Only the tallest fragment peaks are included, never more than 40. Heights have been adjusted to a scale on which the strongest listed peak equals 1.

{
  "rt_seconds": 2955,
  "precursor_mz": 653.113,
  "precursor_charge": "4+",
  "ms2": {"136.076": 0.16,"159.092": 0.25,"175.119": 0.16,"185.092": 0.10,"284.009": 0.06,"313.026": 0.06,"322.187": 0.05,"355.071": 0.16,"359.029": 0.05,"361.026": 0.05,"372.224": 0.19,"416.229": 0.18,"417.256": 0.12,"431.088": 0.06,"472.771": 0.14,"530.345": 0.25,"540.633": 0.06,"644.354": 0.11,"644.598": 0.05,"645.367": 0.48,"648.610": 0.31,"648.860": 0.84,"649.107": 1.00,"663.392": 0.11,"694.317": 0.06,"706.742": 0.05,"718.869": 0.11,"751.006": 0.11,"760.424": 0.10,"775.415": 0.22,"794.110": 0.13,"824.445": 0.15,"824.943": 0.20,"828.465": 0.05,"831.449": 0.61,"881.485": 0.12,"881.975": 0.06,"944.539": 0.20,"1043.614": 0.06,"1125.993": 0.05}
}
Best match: QTTYEFAKRQSILVLWDINKR [0.90]
Modified residues: none
Chemical formula: C119H189N33O33
Theoretical neutral mass: 2608.4126 Da
Cleavages seen: 9 of 20
Protein: 17-beta-hydroxysteroid dehydrogenase 13 (HSD17B13, Q7Z5P4)
Protein positions: 51-71
Species: Homo sapiens
Measured neutral mass: 2608.423 Da
Order taken from the database: Q1-T2, Y4-L13, N19-K20
Peak annotations: imm. Y at 136.076, imm. W at 159.092, y1 at 175.119, y6^2 at 416.229, y3 at 417.256, y7^2 at 472.771, y4 at 530.345, y5 at 645.367, p-H2O^4 at 648.610, p-NH3^4 at 648.860, p-NH3^4 isotope at 649.107, b12-NH3^2 at 718.869, y18^3 at 760.424, b13-NH3^2 at 775.415, y19^3 at 794.110, b14-H2O^2 at 824.445, b14-NH3^2 at 824.943, y6 at 831.449, b15-NH3^2 at 881.485, y7 at 944.539, y8 at 1043.614

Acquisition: In terms of species, the sample is from Homo sapiens. Protease: trypsin. Dissociation method: HCD.